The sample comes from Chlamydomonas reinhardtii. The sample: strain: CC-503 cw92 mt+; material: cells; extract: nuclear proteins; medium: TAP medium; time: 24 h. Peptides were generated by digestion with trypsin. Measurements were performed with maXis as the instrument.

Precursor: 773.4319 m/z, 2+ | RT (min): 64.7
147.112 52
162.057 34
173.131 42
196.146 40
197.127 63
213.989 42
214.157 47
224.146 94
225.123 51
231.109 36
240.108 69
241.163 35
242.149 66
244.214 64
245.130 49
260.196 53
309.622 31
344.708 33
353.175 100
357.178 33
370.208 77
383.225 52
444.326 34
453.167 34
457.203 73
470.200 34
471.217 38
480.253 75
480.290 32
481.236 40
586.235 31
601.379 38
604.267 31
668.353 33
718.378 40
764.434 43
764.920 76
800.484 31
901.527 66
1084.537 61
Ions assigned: b3 = 370.21, precursor-NH3 2+ = 764.92, b4-H2O = 480.25, b2 = 242.15, y8 = 901.53, b9-H2O = 1084.54, y2 = 260.20, y1 = 147.11, b2-NH3 = 225.12, a2 = 214.16, precursor-H2O 2+ = 764.43, b4-NH3 = 481.24, int DLQ = 357.18, y7 = 800.48
Sequences that fit: {"QLQQFTDLQLALK": "near certain"}
Elemental formula: C70H116N18O21
Explained intensity: 39%
Cleavages seen: 6 of 12
Source protein: SF-assemblin (Q39618)
Protein positions: 108-120
Neutral mass: 1544.849 Da
Stretches of unproven order: Q1-L2, Q4-F5, D7-A11